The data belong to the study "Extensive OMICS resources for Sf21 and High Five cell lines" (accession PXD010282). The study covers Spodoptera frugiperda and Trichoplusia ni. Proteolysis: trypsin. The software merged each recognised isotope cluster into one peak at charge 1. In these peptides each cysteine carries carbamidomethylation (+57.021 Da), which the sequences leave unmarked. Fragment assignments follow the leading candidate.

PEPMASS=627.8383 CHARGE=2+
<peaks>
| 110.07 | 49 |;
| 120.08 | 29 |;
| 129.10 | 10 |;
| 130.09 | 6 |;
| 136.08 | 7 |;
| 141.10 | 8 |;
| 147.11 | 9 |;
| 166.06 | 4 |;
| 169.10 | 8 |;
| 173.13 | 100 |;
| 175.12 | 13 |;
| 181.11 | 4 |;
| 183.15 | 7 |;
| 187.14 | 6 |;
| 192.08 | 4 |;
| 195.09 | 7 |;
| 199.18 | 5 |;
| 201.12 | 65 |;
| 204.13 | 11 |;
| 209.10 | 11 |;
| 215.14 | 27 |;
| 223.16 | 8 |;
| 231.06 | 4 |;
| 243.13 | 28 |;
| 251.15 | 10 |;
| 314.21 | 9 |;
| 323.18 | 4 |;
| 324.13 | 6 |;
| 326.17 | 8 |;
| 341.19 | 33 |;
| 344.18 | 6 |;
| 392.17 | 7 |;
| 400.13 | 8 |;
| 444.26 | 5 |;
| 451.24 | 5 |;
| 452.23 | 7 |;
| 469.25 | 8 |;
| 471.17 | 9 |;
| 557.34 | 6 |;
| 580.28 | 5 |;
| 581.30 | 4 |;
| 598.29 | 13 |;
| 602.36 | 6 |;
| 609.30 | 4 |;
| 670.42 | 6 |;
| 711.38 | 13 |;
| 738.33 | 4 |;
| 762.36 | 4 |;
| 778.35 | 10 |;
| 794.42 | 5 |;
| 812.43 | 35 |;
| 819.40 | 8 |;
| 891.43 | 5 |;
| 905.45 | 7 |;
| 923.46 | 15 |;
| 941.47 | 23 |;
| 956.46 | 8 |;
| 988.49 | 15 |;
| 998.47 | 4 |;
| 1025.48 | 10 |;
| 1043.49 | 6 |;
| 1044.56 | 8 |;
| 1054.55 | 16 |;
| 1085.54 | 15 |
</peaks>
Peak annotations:
y1 147.11
y2 204.13
y3 341.19
y4 469.25
y5 598.29
y6 711.38
y7 812.43
y8 941.47
y9 1054.55
b2 201.12
b3 314.21
y1-18 129.10
y1-17 130.09
y3-18 323.18
y4-18 451.24
y4-17 452.23
y5-18 580.28
y7-18 794.42
y8-18 923.46
a2 173.13
internal-TL-28 187.14
internal-HG 195.09
internal-TL 215.14
internal-LE 243.13
internal-LET-18 326.17
internal-LET 344.18
imm H 110.07
Likeliest peptide: SLLETLEQHGK [high]
Mods: none | Chemical formula: C54H91N15O19 | Monoisotopic mass: 1253.6616 Da | Error: +0.4 ppm | Intensity explained: 65% | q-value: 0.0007 | Neutral mass: 1253.662 Da | Order not fixed by the main ion series: S1-L2